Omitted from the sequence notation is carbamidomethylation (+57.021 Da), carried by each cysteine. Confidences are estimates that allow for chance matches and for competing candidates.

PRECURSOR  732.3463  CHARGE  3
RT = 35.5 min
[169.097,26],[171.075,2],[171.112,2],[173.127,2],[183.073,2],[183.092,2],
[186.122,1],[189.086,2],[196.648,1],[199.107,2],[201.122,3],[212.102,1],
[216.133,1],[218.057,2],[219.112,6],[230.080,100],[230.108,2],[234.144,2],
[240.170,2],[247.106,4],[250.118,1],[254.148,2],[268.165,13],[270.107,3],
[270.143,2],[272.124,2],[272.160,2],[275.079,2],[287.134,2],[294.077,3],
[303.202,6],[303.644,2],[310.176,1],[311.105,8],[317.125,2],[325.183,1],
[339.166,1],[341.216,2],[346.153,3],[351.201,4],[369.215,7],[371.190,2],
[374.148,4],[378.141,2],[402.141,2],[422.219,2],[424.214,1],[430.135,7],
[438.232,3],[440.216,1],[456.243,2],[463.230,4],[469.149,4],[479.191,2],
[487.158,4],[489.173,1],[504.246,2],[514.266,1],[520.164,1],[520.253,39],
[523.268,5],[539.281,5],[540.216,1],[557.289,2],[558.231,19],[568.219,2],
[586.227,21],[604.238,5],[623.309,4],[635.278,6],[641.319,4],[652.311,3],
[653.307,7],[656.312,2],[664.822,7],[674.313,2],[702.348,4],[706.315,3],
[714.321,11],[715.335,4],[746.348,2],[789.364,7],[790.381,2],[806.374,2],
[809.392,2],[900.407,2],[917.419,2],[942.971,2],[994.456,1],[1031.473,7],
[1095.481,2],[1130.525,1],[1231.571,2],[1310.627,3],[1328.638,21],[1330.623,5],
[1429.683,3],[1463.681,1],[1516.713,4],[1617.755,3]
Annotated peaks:
1328.638	y(12)
311.105	b(2)
1031.473	y(9)
789.364	y(7)
664.822	y(12)^2+
635.278	y(6)-NH3
523.268	y(5)
247.106	b(2)-CH4SO
715.335	y(13)^2+
1516.713	y(14)
652.311	y(6)
1429.683	y(13)
1310.627	y(12)-H2O
1617.755	y(15)
809.392	y(15)^2+
234.144	y(2)
479.191	b(4)
1231.571	y(11)
422.219	y(4)
900.407	y(8)-NH3
917.419	y(8)
942.971	y(18)^2+
656.312	y(12)-NH3^2+
1130.525	y(10)
216.133	y(2)-H2O
514.266	b(5)-CH4SO
Peptide: YM(ox)PAVTSTPTVNQHETSTSK
Certainty: confident
Molecular formula: C92H147N25O35S
Calculated mass: 2194.0212 Da
Precursor error: -1.9 ppm
Explained intensity: 21%
Bonds covered: 15 of 19
Organism: Homo sapiens
Precursor neutral mass: 2194.017 Da
Order not fixed by the main ion series: Y1-M2, P3-A4, S17-T18, S19-K20

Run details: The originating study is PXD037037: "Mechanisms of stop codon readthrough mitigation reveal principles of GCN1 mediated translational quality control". Species in the dataset: Caenorhabditis elegans and Homo sapiens. The peptides come from proteins digested with trypsin. Fragmentation was carried out by HCD, with Q Exactive HF as the instrument.